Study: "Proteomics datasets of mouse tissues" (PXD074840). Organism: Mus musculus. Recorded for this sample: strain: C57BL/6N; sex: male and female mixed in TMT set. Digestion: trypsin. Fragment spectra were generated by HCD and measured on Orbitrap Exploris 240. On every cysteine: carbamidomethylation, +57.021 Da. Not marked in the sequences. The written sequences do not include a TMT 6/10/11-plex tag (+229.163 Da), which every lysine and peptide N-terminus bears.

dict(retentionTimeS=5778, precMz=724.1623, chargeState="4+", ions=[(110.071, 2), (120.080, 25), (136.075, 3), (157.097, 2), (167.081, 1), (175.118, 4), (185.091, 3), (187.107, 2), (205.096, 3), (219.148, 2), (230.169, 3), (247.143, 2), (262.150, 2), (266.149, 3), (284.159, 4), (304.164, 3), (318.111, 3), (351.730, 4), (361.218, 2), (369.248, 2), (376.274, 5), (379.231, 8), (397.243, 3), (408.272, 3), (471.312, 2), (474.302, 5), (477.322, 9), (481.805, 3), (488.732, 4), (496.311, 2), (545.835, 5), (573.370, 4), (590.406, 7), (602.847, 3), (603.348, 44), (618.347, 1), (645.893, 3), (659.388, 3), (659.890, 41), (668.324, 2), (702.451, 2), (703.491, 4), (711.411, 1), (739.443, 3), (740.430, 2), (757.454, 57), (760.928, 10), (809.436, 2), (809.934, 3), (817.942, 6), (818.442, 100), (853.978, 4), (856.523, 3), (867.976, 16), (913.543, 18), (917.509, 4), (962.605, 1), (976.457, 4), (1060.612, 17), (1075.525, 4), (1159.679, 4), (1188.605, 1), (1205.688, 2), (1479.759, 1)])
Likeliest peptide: KDLFQDLMADVVFGVPSVIVSR (99%)
Error: +0.4 ppm
Share of listed intensity explained: 86%
Bonds covered: 18 of 21
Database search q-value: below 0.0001
Protein: Carboxylesterase 1D (Ces1d, Q8VCT4)
Neutral mass: 2892.620 Da
Interpreted peaks:
mz,ion
175.118,y1 +R
262.150,y2 +S
361.218,y3 +V
474.302,y4 +I
573.370,y5 +V
757.454,y7 +PS
379.231,y7^2
856.523,y8 +V
913.543,y9 +G
1060.612,y10 +F
1159.679,y11 +V
702.451,b2 +KD
351.730,b2^2
408.272,b3^2 +L
962.605,b4 +F
481.805,b4^2
545.835,b5^2 +Q
1205.688,b6 +D
603.348,b6^2
659.890,b7^2 +L
760.928,b9^2 +MA
818.442,b10^2 +D
867.976,b11^2 +V
917.509,b12^2 +V
739.443,y7-H2O
740.430,y7-NH3
809.436,b10-H2O^2
809.934,b10-NH3^2
157.097,int. GV
167.081,int. PS-H2O
185.091,int. PS
187.107,int. SV
205.096,int. FG
219.148,int. VF-CO
247.143,int. VF
266.149,int. VPS-H2O
284.159,int. VPS
304.164,int. VFG
318.111,int. MAD
397.243,int. PSVI
496.311,int. PSVIV
120.080,imm. F
230.169,intact tag